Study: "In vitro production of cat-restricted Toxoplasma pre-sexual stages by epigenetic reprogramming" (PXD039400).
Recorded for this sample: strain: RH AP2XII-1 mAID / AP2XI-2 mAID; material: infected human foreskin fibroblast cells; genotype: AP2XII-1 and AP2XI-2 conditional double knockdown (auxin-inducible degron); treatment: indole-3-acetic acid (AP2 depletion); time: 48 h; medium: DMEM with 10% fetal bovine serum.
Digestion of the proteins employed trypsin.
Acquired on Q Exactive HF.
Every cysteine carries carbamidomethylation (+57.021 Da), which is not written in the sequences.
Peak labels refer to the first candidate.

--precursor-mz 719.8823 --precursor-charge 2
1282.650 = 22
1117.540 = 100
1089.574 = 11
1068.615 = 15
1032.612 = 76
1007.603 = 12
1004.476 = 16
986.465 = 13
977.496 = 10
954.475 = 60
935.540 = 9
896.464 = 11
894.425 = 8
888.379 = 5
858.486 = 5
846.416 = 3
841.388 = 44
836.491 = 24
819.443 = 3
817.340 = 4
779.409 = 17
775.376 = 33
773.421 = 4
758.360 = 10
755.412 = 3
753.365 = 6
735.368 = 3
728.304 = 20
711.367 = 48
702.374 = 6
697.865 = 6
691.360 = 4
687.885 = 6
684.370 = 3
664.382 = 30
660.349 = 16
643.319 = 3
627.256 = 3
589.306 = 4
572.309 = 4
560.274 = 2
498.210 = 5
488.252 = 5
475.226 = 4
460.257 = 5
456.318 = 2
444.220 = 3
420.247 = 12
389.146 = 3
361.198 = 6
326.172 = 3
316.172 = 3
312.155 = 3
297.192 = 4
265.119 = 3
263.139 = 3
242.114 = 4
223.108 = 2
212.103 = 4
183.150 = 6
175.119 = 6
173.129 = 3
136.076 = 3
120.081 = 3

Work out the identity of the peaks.
120.081: imm F; 175.119: y1; 361.198: b3; 643.319: b6-NH3; 660.349: b6; 664.382: y6; 711.367: p-NH3++; 758.360: b7-NH3; 775.376: b7; 779.409: y7; 846.416: b8; 894.425: y8; 986.465: b10-H2O; 1004.476: b10; 1282.650: y12

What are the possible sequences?
RGFALDDAGTIFR
Estimated confidence: probable

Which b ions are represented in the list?
b3, b6, b7, b8 and b10.

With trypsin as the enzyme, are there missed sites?
1 missed, following R1.

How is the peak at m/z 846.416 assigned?
m/z 846.416 corresponds to b8, i.e. the first 8 residues (RGFALDDA), charge 1+.

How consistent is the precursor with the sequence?
Calc. m/z 719.8755, error +9.4 ppm.